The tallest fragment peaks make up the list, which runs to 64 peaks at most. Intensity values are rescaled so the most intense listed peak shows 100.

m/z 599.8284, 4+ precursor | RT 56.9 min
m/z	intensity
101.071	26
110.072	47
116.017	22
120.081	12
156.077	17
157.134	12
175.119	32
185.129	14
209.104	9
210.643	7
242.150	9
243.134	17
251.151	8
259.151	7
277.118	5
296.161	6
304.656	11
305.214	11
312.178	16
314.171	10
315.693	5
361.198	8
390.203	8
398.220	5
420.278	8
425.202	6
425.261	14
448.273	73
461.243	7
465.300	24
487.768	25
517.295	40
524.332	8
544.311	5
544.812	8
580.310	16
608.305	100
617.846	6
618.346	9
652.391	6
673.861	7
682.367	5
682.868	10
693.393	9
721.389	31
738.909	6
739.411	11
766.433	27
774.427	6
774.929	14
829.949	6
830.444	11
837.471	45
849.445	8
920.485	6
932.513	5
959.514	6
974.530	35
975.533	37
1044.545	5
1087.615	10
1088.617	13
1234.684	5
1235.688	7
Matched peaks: 175.119 is y1; 312.178 is y2; 425.261 is y3; 524.332 is y4; 652.391 is y5; 766.433 is y6; 837.471 is y7; 974.530 is y8; 487.768 is y8(2+); 1087.615 is y9; 544.311 is y9(2+); 1234.684 is y10; 617.846 is y10(2+); 682.367 is y11(2+); 738.909 is y12(2+); 774.427 is y13(2+); 448.273 is b1; 608.305 is b2; 721.389 is b3; 849.445 is b4; 920.485 is b5; 829.949 is y14-17(2+); 420.278 is a1; 580.310 is a2; 693.393 is a3; 157.134 is internal AL-28; 185.129 is internal AL; 209.104 is internal HA; 242.150 is internal LQ; 243.134 is internal LE; 251.151 is internal LH; 277.118 is internal EF; 296.161 is internal ALE-18; 314.171 is internal ALE; 390.203 is internal LEF; 398.220 is internal FLH; 461.243 is internal ALEF; 101.071 is Q immonium; 110.072 is H immonium; 120.081 is F immonium; 305.214 is intact tag; 618.346 is y10(2+)+i; 830.444 is y14-17(2+)+i; 975.533 is y8+i; 1088.617 is y9+i; 1235.688 is y10+i
Rank 1: (tmtpro)-E(me)C(cam)LQALEFLHANQVIHR - 90%
Modifications: a TMTpro tag on the N-terminus, methylation on E1 and carbamidomethylation on C2 | Molecular formula: C100[13C]7H171N29[15N]2O29S | Theoretical neutral mass: 2395.2755 Da | Precursor error: +3.7 ppm | Intensity explained: 79% | Bond coverage: 16 of 16 | Protein: Serine/threonine-protein kinase PAK 2 (PAK2, Q13177) | Species: Homo sapiens | Observed mass: 2395.284 Da | Residues the ladder does not order: none

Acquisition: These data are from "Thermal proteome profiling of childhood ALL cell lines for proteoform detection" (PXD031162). The sample was obtained from Homo sapiens. Recorded for this sample: material: cells; health: childhood B cell precursor acute lymphoblastic leukemia; extract: soluble protein after heat treatment; fraction: 55. The peptides result from digestion with trypsin. Acquired on Q Exactive HF with HCD.